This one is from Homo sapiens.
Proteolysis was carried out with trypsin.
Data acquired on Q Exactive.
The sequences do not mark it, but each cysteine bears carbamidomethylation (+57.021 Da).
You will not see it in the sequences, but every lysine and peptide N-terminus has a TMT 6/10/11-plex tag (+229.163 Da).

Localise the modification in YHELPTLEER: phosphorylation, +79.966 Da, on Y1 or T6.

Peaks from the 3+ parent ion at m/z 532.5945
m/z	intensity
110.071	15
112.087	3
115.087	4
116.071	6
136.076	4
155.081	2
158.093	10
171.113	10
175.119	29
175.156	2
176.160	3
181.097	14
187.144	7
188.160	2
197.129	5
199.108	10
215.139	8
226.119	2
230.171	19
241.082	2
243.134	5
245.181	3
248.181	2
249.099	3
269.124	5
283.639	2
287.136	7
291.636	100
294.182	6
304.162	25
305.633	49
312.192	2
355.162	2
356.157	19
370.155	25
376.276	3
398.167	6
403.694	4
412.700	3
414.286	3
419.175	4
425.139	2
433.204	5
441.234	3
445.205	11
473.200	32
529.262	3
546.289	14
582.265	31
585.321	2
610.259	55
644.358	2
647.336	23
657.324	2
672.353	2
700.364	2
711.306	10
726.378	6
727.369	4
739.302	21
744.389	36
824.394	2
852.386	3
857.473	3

The ions b2(2+) at 305.633, b2 at 610.259 and y6 at 744.389 fit Y1 and not T6. Y1 bears the modification, and the peptide is Y(ph)HELPTLEER.

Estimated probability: 0.99
Peak identities: 110.07: imm. H; 112.09: imm. R-NH3; 136.08: imm. Y; 158.09: y1-NH3; 171.11: int. PT-CO; 175.12: y1; 181.10: int. PT-H2O; 187.14: int. TL-CO; 197.13: int. TL-H2O; 199.11: int. PT; 215.14: int. TL; 230.17: tag ion; 243.13: int. EL; 287.14: y2-NH3; 294.18: int. LPT-H2O; 304.16: y2; 305.63: b2(2+); 312.19: int. LPT; 370.16: b3(2+); 433.20: y3; 441.23: int. ELPT; 445.21: a1; 473.20: b1; 529.26: y4-NH3; 546.29: y4; 582.27: a2; 610.26: b2; 647.34: y5; 711.31: a3; 726.38: y6-H2O; 727.37: y6-NH3; 739.30: b3; 744.39: y6; 824.39: a4; 852.39: b4; 857.47: y7